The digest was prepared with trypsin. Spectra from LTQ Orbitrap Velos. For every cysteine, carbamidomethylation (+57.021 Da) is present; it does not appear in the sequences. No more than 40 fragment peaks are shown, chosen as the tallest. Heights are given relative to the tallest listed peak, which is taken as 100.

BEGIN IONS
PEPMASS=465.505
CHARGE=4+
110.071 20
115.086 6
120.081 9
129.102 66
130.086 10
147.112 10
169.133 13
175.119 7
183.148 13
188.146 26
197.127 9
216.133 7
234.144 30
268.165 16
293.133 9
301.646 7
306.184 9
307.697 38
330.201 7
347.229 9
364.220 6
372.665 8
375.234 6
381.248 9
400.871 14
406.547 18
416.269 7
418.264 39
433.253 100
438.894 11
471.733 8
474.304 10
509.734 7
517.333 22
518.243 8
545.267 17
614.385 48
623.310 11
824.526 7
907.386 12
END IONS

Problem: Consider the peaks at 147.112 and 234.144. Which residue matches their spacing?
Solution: It works out to 87.032, which fits serine (S) (residue mass 87.032).

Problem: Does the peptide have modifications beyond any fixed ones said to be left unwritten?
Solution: None.

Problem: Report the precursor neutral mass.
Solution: Neutral mass: 1857.991 Da; formula: (m/z − 1.00728) × 4.

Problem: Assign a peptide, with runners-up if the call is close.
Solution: KFGCHNYKPLPVALSK (99%)

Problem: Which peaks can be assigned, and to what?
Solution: imm. H 110.071, imm. F 120.081, y1-H2O 129.102, y1-NH3 130.086, y1 147.112, int PV-CO 169.133, int PV 197.127, y2-H2O 216.133, y2 234.144, int PVA 268.165, y6++ 307.697, y3-NH3 330.201, y3 347.229, b6++ 372.665, int LPVA 381.248, y4 418.264, b8-NH3++ 509.734, y5 517.333, b8++ 518.243, y6 614.385, b10++ 623.310, y8 824.526, b7 907.386